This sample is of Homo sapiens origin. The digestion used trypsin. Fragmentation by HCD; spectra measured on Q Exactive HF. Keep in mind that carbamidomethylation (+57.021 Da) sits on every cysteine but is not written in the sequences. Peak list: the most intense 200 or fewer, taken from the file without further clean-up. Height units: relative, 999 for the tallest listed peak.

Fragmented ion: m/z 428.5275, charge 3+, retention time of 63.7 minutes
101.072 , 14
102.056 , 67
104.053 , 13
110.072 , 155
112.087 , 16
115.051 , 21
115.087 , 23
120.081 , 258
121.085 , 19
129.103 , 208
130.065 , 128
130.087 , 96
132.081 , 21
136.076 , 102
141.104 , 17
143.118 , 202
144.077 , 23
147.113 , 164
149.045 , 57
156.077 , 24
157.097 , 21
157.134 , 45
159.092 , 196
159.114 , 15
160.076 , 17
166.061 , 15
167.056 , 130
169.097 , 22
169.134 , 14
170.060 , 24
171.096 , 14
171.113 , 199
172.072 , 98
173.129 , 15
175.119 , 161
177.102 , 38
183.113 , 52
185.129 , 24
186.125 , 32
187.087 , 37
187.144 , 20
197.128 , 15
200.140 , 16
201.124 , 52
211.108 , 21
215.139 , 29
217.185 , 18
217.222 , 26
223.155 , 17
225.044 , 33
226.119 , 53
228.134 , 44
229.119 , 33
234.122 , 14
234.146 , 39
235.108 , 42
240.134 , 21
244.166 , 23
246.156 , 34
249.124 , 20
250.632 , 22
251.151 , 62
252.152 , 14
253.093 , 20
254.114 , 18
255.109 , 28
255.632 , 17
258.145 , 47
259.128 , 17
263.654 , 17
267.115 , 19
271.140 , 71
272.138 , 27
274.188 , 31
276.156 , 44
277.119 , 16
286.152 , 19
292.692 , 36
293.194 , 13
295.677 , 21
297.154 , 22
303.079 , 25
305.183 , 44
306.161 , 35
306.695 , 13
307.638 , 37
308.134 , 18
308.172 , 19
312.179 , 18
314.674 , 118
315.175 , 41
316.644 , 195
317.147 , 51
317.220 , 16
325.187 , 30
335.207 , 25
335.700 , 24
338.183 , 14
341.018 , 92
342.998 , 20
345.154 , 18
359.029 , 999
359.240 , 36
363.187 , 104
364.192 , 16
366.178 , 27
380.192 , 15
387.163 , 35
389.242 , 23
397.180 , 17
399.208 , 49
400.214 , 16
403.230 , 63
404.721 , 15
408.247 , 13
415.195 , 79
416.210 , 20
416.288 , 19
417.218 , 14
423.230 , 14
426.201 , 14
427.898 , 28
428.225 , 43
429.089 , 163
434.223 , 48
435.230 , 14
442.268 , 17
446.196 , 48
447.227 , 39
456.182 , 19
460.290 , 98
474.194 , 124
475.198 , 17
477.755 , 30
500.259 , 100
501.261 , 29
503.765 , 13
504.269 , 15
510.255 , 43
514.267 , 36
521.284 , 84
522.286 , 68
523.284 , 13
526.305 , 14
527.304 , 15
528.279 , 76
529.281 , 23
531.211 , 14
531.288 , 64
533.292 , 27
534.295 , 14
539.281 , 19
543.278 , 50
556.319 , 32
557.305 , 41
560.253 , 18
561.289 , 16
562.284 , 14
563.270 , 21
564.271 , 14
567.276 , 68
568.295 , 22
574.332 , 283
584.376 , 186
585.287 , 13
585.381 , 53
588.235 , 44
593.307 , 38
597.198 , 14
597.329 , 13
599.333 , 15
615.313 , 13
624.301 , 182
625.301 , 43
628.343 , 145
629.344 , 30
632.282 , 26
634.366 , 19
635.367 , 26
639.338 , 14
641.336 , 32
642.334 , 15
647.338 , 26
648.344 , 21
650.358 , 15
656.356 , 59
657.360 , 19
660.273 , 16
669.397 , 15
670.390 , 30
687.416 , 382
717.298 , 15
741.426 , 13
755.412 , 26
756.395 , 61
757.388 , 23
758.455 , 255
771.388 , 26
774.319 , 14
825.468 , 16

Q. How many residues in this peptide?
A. Length: 11 residues.

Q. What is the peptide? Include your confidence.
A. {"DRN[Deamidated]SWGGFSEK": "98%"}

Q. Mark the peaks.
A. 102.056 Imm-E | 112.087 Imm-R-NH3 | 120.081 Imm-F | 121.085 Imm-F iso1 | 129.103 y_1-H2O | 130.065 y_2-NH3^2 | 130.087 y_1-NH3 | 147.113 y_1 | 159.092 Imm-W | 255.109 b_2-NH3 | 255.632 y_4^2 | 258.145 y_2-H2O | 259.128 y_2-NH3 | 272.138 b_2 | 276.156 y_2 | 363.187 y_3 | 364.192 y_3 iso1 | 387.163 b_3 | 397.180 y_7-NH3^2 | 456.182 b_4-H2O | 474.194 b_4 | 475.198 b_4 iso1 | 510.255 y_4 | 567.276 y_5 | 624.301 y_6 | 625.301 y_6 iso1 | 632.282 a_5 | 660.273 b_5 | 717.298 b_6 | 774.319 b_7

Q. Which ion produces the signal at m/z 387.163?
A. The signal at m/z 387.163 corresponds to b_3, namely the first 3 residues (DRN), charge 1+.

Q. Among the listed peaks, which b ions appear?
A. b2, b3, b4, b5, b6 and b7.

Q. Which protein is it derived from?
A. Atlastin-1 (ATL1, Q8WXF7), residues 7 to 17.

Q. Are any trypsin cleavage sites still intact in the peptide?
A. Cleavage was missed after R2, for a total of 1.